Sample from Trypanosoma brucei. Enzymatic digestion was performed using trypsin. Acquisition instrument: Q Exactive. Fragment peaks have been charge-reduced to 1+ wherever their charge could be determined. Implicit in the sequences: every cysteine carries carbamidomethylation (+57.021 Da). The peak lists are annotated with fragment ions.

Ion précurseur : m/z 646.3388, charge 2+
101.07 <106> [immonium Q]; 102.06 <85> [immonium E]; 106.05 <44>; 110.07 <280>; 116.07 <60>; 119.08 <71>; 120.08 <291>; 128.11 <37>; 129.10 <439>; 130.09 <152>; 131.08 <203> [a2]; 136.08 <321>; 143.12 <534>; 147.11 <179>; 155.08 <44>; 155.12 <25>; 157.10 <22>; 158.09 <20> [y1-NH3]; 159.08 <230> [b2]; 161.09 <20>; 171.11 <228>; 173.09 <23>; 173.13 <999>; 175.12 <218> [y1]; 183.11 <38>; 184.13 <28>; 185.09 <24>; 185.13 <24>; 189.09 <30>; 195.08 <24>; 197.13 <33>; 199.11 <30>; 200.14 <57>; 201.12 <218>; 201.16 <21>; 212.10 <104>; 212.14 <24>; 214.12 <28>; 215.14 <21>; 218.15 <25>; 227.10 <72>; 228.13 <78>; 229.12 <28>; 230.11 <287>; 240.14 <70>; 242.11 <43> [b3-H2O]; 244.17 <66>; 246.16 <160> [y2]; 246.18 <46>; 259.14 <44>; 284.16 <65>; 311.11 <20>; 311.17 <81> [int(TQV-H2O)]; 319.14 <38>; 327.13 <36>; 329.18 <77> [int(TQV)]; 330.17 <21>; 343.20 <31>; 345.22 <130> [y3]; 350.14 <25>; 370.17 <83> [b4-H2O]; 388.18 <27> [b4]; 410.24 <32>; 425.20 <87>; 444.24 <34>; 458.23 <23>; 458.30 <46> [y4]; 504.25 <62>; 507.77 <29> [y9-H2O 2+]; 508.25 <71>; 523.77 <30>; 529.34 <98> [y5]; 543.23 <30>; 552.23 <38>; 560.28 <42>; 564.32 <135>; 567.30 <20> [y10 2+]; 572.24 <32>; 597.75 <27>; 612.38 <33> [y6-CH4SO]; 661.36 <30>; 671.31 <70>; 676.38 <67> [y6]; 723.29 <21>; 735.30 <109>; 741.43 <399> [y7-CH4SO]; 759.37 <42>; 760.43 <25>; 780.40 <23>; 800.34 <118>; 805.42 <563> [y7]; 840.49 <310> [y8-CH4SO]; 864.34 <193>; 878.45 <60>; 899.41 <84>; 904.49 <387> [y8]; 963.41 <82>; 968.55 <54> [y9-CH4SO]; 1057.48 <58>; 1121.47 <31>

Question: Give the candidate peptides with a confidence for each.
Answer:
1) SATQVEM(+15.99)ALVAR, very strong, 99%